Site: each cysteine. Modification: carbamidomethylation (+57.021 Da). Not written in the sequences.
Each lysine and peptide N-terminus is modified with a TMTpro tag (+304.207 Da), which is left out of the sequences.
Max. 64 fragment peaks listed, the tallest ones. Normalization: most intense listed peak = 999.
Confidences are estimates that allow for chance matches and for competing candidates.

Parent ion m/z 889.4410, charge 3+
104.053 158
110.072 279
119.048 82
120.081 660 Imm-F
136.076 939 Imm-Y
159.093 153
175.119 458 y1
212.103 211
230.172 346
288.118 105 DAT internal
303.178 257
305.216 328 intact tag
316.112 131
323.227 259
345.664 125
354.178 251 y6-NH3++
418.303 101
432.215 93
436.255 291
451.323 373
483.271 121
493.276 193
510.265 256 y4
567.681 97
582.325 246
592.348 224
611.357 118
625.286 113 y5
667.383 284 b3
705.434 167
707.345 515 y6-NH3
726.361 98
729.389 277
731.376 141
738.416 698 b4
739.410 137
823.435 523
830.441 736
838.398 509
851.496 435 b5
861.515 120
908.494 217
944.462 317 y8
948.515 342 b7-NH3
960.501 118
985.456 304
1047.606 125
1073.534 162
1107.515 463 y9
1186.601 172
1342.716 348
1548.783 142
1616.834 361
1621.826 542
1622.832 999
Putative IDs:
1. QSFAIGGSGSSYIYGYVDATYR | good
Modified residues: only the fixed ones
Molecular formula: C115[13C]7H177N27[15N]2O38
Calculated mass: 2665.2985 Da
Mass error: +1.0 ppm
Bond coverage: 8 of 21
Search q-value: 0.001
Source protein: Proteasome subunit beta type-6 (Psmb6, Q60692)
Protein positions: 156-177
Organism: Mus musculus
Measured neutral mass: 2665.301 Da
Order not shown by the fragments: Q1-F3, G6-I13, G15-V17, A19-Y21

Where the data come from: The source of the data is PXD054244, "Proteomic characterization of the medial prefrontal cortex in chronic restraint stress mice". The sample under study is from Mus musculus. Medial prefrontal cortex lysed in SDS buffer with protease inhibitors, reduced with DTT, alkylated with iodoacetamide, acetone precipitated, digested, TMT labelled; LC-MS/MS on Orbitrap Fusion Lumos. Recorded for this sample: material: medial prefrontal cortex. Enzyme used for proteolysis: trypsin. Data acquired on Orbitrap Fusion Lumos.